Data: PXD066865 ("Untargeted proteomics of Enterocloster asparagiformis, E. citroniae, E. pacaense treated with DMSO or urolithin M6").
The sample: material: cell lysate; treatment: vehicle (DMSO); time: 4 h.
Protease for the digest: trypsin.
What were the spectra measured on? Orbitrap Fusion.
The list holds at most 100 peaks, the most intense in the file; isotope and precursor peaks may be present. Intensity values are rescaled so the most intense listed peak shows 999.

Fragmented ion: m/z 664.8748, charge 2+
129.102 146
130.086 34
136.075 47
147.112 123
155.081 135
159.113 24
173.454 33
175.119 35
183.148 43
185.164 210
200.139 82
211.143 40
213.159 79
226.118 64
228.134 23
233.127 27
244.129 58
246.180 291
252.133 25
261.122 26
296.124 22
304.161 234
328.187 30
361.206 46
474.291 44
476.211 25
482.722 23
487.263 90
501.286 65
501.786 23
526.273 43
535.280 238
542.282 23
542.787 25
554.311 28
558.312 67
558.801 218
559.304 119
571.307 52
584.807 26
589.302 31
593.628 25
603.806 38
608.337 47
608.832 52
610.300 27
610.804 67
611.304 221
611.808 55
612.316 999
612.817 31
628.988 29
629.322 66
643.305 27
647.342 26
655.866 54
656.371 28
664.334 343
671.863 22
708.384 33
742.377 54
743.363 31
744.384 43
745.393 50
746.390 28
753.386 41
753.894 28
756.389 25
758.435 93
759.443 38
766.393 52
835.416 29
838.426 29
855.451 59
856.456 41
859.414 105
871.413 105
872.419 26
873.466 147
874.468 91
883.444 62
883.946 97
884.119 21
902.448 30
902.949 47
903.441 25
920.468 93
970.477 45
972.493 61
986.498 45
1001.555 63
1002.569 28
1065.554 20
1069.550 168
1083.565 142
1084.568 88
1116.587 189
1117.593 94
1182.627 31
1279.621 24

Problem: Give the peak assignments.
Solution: 246.180 y2, 611.304 b6-NH3, 558.801 y10^2, 185.164 a2, 1116.587 y10, 873.466 y8, 129.102 y1-H2O, 1083.565 b10, 147.112 y1, 559.304 y10^2+i, 1117.593 y10+i, 758.435 y7, 874.468 y8+i, 1084.568 b10+i, 213.159 b2, 501.286 y9^2, 1001.555 y9, 855.451 b8, 742.377 b7, 655.866 precursor-H2O^2, 571.307 b5, 608.337 y11^2, 361.206 y3, 474.291 y4, 856.456 b8+i, 759.443 y7+i, 130.086 y1-NH3, 1182.627 b11, 328.187 b3, 838.426 b8-NH3, 656.371 precursor-H2O^2+i, 542.787 b10^2+i, 542.282 b10^2, 501.786 y9^2+i, 1065.554 b10-H2O

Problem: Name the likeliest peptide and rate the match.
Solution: LVDKDGNILDVK
Estimated probability: 99%

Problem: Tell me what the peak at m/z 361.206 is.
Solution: m/z 361.206 is due to y3, that is, the last 3 residues (DVK), charge 1+.

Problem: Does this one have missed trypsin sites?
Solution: 1; cleavage was missed after K4.

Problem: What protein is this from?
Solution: Oleate hydratase (WMQ36_01960, A0ABV1D015, Enterocloster hominis), residues 157 to 168.